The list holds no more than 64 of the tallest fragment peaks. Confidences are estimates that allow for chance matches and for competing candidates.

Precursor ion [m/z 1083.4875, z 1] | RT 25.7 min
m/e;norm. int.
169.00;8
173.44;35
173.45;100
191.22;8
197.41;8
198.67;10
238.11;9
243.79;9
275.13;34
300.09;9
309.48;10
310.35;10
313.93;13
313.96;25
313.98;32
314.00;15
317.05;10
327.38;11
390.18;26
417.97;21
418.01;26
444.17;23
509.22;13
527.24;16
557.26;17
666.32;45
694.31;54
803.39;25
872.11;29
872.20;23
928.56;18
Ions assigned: y3 +HSF at 390.18; y4 +H at 527.24; b4 at 444.17; b5 +L at 557.26; b6 +H at 694.31; y4-H2O at 509.22; a6 at 666.32
Peptide: AEDQLHHSF, probability 90%
PTMs: none
Chemical formula: C47H66N14O16
Monoisotopic mass: 1082.4781 Da
Precursor error: +1.9 ppm
Explained intensity: 28%
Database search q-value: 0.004
Organism: Homo sapiens
Stretches of unproven order: A1-Q4, H7-F9

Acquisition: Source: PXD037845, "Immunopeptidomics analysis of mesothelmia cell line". Organism(s): Homo sapiens. HLA class I immunopeptidome of a patient-derived epithelioid mesothelioma cell line, explored to find candidate tumor antigens (cancer testis antigens, endogenous retrovirus-derived and modified peptides) for vaccines. HLA-I peptides were immunoprecipitated from one cell line and fractionated into 10 pooled RP-HPLC fractions, each analysed by LC-MS/MS. Keep in mind that nobody digested this sample with a protease before measuring it. The mass spectrometer was Orbitrap Fusion.